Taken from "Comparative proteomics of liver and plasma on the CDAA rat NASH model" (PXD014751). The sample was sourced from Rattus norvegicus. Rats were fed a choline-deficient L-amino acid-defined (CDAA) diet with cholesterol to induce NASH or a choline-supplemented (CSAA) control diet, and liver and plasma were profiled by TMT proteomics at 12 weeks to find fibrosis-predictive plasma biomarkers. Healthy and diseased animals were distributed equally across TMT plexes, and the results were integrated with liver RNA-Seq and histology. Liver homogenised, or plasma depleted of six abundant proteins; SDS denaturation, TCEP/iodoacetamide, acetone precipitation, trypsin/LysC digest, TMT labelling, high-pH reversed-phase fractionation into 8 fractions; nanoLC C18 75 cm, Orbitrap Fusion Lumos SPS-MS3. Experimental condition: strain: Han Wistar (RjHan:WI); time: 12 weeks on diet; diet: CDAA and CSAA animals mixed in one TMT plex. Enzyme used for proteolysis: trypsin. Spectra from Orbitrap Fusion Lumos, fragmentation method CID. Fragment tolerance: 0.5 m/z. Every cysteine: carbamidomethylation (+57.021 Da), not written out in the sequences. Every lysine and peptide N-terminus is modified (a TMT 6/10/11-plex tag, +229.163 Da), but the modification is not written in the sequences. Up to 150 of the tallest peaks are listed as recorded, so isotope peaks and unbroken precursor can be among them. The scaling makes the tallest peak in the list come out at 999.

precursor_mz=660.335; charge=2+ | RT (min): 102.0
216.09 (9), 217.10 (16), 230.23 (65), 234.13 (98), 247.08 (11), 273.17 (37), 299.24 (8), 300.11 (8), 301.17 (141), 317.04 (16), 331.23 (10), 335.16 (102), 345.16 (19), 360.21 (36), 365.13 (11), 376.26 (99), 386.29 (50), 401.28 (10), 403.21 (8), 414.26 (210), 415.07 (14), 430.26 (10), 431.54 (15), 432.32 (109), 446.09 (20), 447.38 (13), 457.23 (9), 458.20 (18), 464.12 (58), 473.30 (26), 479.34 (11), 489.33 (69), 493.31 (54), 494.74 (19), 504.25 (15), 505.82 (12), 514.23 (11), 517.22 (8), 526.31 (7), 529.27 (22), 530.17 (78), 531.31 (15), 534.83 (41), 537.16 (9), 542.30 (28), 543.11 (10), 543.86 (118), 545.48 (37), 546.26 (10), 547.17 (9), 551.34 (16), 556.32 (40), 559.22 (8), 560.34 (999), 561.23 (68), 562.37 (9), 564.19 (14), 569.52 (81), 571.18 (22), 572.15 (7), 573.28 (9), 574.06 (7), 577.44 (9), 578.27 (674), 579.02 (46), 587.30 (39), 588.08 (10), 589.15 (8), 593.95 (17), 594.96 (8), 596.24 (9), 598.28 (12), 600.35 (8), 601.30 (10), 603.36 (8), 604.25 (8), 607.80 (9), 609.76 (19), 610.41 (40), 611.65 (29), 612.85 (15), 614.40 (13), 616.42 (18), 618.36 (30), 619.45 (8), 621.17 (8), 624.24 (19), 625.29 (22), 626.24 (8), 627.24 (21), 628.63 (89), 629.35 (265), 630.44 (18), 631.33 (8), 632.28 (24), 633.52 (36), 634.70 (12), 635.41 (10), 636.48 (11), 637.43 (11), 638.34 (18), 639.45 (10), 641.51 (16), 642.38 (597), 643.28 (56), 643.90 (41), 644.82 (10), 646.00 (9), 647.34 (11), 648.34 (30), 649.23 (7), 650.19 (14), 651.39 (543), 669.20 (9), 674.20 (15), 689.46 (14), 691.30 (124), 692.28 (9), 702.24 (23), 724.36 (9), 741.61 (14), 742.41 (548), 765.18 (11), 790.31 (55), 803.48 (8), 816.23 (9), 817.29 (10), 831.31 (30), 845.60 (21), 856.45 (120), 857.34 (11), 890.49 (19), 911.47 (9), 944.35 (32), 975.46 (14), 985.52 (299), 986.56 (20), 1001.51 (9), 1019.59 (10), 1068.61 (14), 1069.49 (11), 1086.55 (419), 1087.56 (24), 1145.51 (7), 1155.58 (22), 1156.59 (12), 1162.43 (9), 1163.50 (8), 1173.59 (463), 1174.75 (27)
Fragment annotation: y5 578.27; b5 742.41; parent-H2O++ 651.39; b9 1173.59; b8 1086.55; b7 985.52; b4 629.35; y6 691.30; b6 856.45; y3 335.16; y2 234.13; b3 530.17; y4 464.12; y7 790.31; b9 isotope 1174.75; b8 isotope 1087.56; b9-H2O 1155.58; y4-H2O 446.09; b7 isotope 986.56; b4 isotope 630.44; b3 isotope 531.31; b6 isotope 857.34; y6 isotope 692.28
Suggested sequence: DGQVINETSQ (99%)
Mods: only the fixed ones; Formula: C51[13C]4H91N14[15N]O22; Cleavages seen: 7 of 9; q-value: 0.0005; From protein: Vimentin (Vim, P31000); Protein positions: 451-460; Neutral mass: 1318.655 Da; Cleavage: one end was not made by the enzyme